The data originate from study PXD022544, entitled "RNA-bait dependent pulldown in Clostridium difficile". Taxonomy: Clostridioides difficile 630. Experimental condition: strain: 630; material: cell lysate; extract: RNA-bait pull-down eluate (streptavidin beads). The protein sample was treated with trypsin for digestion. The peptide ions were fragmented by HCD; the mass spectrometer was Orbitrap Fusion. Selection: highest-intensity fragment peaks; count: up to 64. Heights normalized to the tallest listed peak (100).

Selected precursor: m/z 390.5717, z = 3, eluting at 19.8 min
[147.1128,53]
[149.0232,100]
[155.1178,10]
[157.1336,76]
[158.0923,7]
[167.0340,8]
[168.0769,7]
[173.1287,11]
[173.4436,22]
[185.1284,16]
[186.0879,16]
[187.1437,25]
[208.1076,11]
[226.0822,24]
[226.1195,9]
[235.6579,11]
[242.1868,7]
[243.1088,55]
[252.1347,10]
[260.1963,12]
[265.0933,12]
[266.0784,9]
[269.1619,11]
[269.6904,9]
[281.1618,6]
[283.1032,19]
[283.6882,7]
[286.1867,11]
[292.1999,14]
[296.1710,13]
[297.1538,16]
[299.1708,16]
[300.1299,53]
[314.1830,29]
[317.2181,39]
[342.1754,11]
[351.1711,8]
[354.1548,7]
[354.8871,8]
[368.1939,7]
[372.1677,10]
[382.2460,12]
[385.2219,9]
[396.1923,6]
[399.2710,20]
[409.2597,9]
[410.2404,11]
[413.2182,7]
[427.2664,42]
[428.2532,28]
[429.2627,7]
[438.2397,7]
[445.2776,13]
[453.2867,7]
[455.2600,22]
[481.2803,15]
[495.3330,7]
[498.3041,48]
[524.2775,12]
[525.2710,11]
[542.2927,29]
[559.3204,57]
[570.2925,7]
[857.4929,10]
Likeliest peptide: AIKNAINQGIK
Estimated confidence: 99%
Chemical formula: C51H92N16O15 | Monoisotopic mass: 1168.6928 Da | Matched intensity: 48% | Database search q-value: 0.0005 | Taxon: Clostridioides difficile | Residues the ladder does not order: A1-I2, K3-N4
Assignments: y1 147.11; a2 157.13; b2 185.13; y2-H2O 242.19; y2 260.20; int. NAI 299.17; int. NQG 300.13; int. KNA 314.18; y3 317.22; a4 399.27; b4-H2O 409.26; b4-NH3 410.24; b4 427.27; y4-NH3 428.25; y4 445.28; b5-NH3 481.28; b5 498.30; y5-NH3 542.29; y5 559.32